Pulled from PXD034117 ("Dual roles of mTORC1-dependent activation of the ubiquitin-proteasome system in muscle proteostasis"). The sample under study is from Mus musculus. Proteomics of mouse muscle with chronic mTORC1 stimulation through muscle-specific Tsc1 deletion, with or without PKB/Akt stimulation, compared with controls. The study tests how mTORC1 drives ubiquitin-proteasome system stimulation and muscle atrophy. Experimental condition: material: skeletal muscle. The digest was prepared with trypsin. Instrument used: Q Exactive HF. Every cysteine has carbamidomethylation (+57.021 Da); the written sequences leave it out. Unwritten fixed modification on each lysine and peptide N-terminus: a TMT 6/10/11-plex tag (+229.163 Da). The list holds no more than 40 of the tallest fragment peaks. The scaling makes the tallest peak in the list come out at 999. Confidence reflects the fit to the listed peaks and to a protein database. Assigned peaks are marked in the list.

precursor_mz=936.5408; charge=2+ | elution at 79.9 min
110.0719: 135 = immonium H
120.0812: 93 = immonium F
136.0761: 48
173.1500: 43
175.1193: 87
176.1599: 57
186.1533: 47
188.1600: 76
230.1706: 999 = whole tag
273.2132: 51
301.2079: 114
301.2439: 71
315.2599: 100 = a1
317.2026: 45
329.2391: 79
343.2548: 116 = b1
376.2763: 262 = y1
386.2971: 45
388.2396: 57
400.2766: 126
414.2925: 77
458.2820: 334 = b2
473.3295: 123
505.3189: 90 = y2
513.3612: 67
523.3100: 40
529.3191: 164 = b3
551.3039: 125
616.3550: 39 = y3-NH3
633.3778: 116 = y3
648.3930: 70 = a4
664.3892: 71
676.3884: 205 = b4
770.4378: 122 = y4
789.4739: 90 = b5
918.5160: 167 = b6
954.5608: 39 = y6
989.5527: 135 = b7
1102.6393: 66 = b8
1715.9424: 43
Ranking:
- LDAFIEALHQEK | 0.99
Mods: only the fixed ones | Chemical formula: C80[13C]8H140N18[15N]2O24 | Theoretical neutral mass: 1871.0558 Da | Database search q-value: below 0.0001 | Neutral mass: 1871.067 Da | Residues the ladder does not order: none